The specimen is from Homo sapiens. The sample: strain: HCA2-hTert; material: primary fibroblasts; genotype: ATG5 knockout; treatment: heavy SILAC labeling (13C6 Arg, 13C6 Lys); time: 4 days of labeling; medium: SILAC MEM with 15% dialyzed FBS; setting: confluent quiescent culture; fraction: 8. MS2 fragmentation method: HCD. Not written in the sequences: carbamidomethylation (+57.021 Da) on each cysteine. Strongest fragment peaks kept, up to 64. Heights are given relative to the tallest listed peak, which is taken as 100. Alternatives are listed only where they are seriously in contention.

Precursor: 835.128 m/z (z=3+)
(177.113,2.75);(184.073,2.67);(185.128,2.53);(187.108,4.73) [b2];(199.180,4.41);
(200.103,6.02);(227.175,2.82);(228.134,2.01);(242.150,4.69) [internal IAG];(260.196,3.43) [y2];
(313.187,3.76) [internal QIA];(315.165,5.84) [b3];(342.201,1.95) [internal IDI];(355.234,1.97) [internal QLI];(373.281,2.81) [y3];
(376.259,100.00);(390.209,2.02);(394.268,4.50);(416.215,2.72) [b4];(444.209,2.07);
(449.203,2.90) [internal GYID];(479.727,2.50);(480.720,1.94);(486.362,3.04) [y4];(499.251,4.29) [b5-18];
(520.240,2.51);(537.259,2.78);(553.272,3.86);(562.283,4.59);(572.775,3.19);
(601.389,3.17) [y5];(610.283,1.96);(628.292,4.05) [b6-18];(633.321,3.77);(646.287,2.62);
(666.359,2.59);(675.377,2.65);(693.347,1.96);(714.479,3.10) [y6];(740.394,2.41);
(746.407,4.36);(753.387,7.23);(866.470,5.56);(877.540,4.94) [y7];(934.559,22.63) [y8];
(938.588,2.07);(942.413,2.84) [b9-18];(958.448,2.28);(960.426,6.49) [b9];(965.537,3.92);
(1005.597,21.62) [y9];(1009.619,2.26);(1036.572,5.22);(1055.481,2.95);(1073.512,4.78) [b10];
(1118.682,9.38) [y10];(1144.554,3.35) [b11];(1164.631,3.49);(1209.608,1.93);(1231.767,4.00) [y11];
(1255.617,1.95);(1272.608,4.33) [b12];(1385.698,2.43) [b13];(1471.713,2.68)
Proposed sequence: SVQTTEGEQIAQLIAGYIDIILK
Match confidence: 99%
Modified residues: none; Molecular formula: C112H187N27O37; Cleavages seen: 16 of 22; Source protein: Talin-1 (TLN1, Q9Y490); Protein positions: 379-401; Taxon: Homo sapiens